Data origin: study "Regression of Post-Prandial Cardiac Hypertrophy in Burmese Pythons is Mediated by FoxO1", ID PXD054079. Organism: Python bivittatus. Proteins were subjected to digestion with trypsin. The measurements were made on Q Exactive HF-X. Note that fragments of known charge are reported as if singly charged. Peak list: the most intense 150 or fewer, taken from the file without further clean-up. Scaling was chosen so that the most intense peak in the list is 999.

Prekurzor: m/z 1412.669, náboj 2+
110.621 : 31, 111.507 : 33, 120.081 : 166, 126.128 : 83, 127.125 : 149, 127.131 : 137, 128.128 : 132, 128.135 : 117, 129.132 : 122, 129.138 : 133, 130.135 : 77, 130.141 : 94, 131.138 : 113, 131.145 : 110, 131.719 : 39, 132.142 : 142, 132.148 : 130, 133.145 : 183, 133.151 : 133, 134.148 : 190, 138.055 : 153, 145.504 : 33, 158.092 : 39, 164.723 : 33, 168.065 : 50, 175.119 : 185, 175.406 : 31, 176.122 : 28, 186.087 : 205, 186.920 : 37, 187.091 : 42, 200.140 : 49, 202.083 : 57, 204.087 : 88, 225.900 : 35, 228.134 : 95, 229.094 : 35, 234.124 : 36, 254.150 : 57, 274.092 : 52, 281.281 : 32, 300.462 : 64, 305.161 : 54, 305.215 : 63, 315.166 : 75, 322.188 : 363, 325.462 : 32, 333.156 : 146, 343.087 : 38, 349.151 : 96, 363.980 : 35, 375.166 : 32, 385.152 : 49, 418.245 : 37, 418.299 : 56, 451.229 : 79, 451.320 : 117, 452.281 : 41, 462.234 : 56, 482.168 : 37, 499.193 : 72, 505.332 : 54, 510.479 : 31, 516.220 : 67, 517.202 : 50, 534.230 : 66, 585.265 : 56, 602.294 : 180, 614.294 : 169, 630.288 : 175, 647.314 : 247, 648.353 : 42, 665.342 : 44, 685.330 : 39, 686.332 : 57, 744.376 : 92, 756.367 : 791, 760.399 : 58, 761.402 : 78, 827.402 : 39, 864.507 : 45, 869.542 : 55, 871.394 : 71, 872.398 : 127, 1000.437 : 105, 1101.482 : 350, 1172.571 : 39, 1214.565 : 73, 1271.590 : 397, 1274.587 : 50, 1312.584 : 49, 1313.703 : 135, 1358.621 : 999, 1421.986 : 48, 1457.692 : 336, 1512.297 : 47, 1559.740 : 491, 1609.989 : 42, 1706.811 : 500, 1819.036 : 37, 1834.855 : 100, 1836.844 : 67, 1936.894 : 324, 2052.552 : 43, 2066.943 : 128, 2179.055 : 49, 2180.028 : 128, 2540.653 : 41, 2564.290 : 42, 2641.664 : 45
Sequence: ANFSNILETEFTVSGLTEDAAYEFR, 99%
Mods: none; Calculated mass: 2823.3239 Da; Neutral mass: 2823.323 Da
Explained peaks:
120.08: imm. F
126.13: reporter ion
127.13: reporter ion
127.13: reporter ion
128.13: reporter ion
128.14: reporter ion
129.13: reporter ion
129.14: reporter ion
130.14: reporter ion
130.14: reporter ion
131.14: reporter ion
131.15: reporter ion
132.14: reporter ion
132.15: reporter ion
133.15: reporter ion
133.15: reporter ion
134.15: reporter ion
158.09: a2
175.12: y1
176.12: y1 13C
186.09: b2
187.09: b2 13C
200.14: internal NI-CO
202.08: internal SN
228.13: internal NI
305.16: a3
315.17: internal SNI
322.19: y2
333.16: b3
349.15: internal NFS
451.23: y3
462.23: internal FSNI
516.22: b5-H2O
517.20: b5-NH3
534.23: b5
614.29: y4
630.29: b6-NH3
647.31: b6
685.33: y5
756.37: y6
760.40: b7
871.39: y7
1000.44: y8
1101.48: y9
1214.57: y10
1271.59: y11
1358.62: y12
1457.69: y13
1834.86: y16